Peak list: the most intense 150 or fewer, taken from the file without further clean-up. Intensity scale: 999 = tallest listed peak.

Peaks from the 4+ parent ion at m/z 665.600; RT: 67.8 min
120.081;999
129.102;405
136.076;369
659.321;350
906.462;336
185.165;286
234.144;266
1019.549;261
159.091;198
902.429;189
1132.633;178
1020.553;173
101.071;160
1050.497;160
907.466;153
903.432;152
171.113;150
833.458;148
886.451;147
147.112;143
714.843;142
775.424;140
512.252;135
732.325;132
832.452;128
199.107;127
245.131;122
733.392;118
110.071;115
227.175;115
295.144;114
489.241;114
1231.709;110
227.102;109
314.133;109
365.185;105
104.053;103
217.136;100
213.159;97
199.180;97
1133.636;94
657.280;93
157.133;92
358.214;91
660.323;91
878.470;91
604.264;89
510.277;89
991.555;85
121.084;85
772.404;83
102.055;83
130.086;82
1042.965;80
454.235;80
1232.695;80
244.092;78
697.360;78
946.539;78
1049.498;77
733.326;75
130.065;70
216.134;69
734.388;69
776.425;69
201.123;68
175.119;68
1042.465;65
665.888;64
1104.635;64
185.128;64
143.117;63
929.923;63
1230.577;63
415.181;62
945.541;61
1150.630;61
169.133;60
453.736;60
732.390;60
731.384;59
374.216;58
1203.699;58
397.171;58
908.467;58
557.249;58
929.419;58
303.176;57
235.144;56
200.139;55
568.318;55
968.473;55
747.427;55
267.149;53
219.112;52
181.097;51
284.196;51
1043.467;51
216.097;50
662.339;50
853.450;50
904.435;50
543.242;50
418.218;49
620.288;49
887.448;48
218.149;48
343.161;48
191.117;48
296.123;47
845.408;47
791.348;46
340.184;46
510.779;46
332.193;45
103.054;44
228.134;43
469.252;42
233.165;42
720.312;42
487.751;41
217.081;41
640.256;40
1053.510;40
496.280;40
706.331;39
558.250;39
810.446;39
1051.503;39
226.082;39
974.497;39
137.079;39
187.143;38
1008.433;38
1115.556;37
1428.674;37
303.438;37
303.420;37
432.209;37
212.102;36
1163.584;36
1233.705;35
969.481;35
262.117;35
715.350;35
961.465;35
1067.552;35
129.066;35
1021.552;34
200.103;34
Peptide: FNRPFLMIIVPTDTQNIFFMSK
Confidence: very high, 99%
Other possibilities: none close
PTMs: none
Molecular formula: C125H191N29O31S2
Calculated monoisotopic mass: 2658.3702 Da
Explained intensity: 46%
Backbone bonds with an ion: 17 of 21
From protein: Alpha-1-antichymotrypsin (SERPINA3, P01011)
Residues: 395-416
Species: Homo sapiens
Observed mass: 2658.371 Da
Explained peaks: Q immonium = 101.071, M immonium = 104.053, F immonium = 120.081, F immonium M+1 = 121.084, y1-18 = 129.102, y1-17 = 130.086, y1 = 147.112, y2-18 = 216.134, y2 = 234.144, b2 = 262.117, int PTD-18 = 296.123, int PTD = 314.133, int PFL = 358.214, y3 = 365.185, int PTDT = 415.181, b3 = 418.218, b7^2+ = 453.736, b8^2+ = 510.277, b8^2+ M+1 = 510.779, y4 = 512.252, int PTDTQ = 543.242, int PTDTQN = 657.280, y5 = 659.321, y5 M+1 = 660.323, b5 = 662.339, y12-17^2+ = 706.331, y12^2+ = 714.843, y12^2+ M+1 = 715.350, a6 = 747.427, y6 = 772.404, b6 = 775.424, b6 M+1 = 776.425, b15-18^2+ = 878.470, y7 = 886.451, y7 M+1 = 887.448, b7 = 906.462, b7 M+1 = 907.466, b7 M+2 = 908.467, a8 = 991.555, b8 = 1019.549, b8 M+1 = 1020.553, b8 M+2 = 1021.552, a9 = 1104.635, y9 = 1115.556, b9 = 1132.633, b9 M+1 = 1133.636, a10 = 1203.699, y10 = 1230.577, b10 = 1231.709, y12 = 1428.674
Probably co-isolated: KVEGTAFVIFGIQDGEQR, charge 3, m/z 665.35; its peaks: y1 = 175.119, y2 = 303.176, y4 = 489.241, y5 = 604.264, y6 = 732.325, b8 = 832.452, y7 = 845.408, y8 = 902.429, b9 = 945.541, y9 = 1049.498

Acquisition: The study covers Homo sapiens and Mycobacterium tuberculosis H37Rv. Sample details: material: exhaled breath condensate; extract: total protein, trypsin digest. Digestion was done with trypsin. The instrument used was Q Exactive HF-X.